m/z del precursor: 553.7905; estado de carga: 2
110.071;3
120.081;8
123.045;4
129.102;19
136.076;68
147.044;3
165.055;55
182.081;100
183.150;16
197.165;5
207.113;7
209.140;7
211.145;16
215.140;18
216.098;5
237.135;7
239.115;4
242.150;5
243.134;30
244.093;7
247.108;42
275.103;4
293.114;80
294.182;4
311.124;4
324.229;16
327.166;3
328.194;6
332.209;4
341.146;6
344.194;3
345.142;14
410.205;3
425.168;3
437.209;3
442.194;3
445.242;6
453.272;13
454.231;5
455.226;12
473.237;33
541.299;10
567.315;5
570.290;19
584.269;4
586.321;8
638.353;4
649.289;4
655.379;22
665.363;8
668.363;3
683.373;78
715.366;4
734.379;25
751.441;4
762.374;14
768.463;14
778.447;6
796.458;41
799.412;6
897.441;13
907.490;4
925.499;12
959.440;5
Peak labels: 182.081 (y(1)), 311.124 (y(2)), 344.194 (b(3)), 473.237 (b(4)), 570.290 (b(5)), 683.373 (b(6)), 796.458 (b(7)), 925.499 (b(8)), 293.114 (y(2)-H2O), 327.166 (b(3)-NH3), 455.226 (b(4)-H2O), 665.363 (b(6)-H2O), 778.447 (b(7)-H2O), 907.490 (b(8)-H2O), 445.242 (a(4)), 655.379 (a(6)), 768.463 (a(7)), 183.150 (PI-CO internal), 211.145 (PI internal), 215.140 (LE-CO internal), 216.098 (TN internal), 243.134 (LE internal), 244.093 (NE internal), 324.229 (PIL internal), 341.146 (NEP internal), 345.142 (TNE internal), 442.194 (TNEP internal), 453.272 (EPIL internal), 454.231 (NEPI internal), 136.076 (immonium Y)
Assignment: KTNEPILEY
How sure: 99%
Modifications: none | Elemental formula: C50H79N11O17 | Share of listed intensity explained: 68% | Bonds covered: 6 of 8 | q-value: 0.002 | Protein's organism: Caenorhabditis elegans | Measured neutral mass: 1105.566 Da | Peptide ends: one end was not made by the enzyme | Residues the ladder does not order: K1-N3

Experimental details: The sample was prepared from Caenorhabditis elegans. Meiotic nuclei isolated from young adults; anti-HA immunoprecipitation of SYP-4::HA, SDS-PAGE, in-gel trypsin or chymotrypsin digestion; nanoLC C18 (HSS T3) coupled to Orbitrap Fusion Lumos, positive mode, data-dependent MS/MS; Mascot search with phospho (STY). The sample: strain: syp-4::ha(ie29); gfp::cosa-1(meIs8); genotype: HA-tagged SYP-4, GFP-tagged COSA-1; material: meiotic nuclei from germline; time: young adult (48 hours after L1); medium: peptone-enriched nematode growth medium with E. coli OP50; treatment: bait: anti-HA antibody (SYP-4::HA); extract: anti-HA immunoprecipitation, in-gel digestion. Proteins were proteolysed with chymotrypsin.